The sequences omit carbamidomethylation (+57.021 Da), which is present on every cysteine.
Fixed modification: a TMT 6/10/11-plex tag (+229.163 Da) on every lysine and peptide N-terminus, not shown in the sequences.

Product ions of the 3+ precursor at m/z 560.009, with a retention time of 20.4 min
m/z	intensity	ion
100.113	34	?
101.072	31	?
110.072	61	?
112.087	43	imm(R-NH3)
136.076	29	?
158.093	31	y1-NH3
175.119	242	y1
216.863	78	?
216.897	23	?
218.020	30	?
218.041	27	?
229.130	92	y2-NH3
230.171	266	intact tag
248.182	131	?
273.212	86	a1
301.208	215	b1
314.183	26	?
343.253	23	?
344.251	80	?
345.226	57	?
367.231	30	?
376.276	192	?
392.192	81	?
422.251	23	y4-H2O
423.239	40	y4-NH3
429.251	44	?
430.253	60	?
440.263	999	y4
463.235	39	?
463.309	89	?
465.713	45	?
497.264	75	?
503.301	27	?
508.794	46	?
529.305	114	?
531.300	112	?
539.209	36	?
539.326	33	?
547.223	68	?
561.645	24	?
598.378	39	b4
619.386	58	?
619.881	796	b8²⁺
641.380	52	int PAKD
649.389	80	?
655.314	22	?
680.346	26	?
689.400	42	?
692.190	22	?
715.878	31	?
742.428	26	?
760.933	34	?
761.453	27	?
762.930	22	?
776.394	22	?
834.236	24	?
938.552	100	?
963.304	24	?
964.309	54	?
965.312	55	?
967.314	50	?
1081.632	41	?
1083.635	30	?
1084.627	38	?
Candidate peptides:
1. APVTPAKDPPAR	90%
Calculated mass: 1676.9979 Da | Matched intensity: 53% | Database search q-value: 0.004 | Observed mass: 1677.005 Da

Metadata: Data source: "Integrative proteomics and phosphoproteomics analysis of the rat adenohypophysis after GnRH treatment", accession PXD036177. The sample was obtained from Rattus norvegicus. Digestion: trypsin. Data were collected with HCD fragmentation on Q Exactive HF.